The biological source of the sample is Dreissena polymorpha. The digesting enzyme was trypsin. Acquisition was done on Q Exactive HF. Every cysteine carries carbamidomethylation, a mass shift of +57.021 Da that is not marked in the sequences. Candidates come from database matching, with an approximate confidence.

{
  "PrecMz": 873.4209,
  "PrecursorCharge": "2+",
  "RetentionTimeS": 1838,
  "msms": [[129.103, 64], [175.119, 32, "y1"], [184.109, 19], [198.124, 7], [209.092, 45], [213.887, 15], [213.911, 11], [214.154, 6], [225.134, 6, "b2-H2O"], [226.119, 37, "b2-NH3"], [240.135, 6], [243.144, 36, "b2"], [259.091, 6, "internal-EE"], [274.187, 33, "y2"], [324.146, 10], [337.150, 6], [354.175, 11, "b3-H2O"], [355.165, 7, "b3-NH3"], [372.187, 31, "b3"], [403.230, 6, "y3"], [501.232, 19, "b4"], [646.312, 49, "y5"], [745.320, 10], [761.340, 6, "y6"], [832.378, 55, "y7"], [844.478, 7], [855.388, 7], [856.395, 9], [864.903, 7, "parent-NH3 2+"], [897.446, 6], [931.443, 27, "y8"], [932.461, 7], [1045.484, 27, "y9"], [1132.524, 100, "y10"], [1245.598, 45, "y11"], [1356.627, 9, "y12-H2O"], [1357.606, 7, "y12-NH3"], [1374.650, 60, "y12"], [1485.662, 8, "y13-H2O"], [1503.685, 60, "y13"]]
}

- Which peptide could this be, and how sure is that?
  {"NKEELSNVADNEEVR": 0.99}